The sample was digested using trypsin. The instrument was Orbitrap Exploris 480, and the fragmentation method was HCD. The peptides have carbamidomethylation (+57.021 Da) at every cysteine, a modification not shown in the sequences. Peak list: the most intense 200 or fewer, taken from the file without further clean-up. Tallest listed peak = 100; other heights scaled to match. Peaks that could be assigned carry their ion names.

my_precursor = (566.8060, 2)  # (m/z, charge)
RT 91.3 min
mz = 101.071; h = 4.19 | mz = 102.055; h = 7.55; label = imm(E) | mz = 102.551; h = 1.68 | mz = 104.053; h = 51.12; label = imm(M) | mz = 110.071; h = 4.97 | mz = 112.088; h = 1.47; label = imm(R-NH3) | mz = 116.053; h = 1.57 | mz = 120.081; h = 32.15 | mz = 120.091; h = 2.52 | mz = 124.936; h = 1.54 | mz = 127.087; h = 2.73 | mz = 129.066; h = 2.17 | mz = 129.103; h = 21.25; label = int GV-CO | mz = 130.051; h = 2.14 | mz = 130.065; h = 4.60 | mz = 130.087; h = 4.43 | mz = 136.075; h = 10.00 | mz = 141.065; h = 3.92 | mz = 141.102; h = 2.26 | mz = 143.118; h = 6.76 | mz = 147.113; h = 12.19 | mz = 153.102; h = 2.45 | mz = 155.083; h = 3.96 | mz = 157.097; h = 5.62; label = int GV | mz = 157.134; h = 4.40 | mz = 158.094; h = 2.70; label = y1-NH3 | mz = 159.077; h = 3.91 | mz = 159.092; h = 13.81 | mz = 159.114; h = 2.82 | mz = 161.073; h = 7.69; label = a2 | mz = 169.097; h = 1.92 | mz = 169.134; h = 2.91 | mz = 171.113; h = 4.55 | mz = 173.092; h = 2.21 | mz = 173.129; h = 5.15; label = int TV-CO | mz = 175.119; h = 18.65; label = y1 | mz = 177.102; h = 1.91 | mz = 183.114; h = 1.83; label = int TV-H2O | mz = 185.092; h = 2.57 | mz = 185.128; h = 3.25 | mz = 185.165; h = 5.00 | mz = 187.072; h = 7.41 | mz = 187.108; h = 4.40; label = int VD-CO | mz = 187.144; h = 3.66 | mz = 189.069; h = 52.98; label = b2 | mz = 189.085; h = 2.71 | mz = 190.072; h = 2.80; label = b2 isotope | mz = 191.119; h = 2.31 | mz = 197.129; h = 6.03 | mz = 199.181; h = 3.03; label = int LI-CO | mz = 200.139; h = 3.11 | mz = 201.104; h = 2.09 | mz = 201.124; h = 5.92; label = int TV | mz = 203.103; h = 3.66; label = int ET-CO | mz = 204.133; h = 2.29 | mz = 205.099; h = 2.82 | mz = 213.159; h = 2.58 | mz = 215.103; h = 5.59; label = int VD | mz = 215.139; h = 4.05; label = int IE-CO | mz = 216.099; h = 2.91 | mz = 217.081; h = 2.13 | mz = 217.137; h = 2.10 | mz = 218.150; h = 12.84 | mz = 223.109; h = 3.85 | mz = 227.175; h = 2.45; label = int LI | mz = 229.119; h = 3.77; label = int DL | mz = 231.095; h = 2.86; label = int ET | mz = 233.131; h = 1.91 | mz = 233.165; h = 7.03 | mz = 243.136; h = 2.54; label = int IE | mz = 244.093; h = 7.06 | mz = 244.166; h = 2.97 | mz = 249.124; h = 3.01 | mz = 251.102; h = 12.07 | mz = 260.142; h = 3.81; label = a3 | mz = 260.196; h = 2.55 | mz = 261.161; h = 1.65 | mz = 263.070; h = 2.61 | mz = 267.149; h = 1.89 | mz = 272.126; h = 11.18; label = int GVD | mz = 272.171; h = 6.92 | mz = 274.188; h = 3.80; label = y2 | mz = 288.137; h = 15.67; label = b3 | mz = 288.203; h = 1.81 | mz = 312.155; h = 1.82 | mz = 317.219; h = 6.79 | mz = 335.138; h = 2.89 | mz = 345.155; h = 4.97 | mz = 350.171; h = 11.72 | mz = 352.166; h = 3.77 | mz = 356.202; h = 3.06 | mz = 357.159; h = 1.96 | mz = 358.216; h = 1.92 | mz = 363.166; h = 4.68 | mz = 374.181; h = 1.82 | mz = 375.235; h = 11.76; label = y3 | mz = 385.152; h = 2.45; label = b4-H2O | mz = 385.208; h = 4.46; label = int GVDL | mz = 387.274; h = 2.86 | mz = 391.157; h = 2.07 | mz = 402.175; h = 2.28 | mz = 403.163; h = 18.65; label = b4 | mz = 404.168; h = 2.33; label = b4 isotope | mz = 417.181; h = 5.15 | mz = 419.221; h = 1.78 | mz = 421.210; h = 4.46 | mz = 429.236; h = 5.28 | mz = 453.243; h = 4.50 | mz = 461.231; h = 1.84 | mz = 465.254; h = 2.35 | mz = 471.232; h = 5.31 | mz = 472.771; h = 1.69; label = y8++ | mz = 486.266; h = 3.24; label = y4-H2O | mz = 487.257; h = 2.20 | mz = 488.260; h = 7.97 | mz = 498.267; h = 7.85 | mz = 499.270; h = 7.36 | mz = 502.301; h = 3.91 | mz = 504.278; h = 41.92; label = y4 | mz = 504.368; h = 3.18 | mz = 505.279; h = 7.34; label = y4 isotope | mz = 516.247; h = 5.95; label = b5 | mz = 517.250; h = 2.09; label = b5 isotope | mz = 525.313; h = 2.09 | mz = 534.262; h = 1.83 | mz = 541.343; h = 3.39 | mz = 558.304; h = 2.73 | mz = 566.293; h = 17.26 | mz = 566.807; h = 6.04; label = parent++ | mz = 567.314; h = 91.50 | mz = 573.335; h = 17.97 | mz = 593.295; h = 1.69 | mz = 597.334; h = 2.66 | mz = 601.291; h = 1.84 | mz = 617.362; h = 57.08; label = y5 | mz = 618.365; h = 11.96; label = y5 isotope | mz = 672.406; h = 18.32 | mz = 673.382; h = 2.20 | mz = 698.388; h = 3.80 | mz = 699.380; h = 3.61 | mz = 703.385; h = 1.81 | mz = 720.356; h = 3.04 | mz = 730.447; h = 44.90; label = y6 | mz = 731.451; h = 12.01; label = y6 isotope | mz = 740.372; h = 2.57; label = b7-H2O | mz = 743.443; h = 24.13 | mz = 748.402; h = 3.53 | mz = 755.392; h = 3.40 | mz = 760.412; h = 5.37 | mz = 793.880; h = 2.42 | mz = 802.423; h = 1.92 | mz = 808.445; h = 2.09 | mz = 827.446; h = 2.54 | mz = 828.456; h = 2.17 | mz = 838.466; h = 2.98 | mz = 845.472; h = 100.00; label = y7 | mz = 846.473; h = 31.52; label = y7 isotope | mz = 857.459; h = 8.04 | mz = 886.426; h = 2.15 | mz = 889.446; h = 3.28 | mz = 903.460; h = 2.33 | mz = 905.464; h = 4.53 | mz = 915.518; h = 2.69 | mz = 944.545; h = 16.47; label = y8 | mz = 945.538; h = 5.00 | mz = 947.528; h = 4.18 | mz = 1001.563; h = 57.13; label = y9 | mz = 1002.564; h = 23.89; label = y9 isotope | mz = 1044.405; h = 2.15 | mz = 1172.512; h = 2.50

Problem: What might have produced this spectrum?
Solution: {"MGVDLIETVR": "99%"}
Likely interfering peptide: ADGFAVADIVR [z=2] - b2 187.072, b3 244.093, y3 387.274, y4 502.301, y5 573.335, y6 672.406, y7 743.443, y9 947.528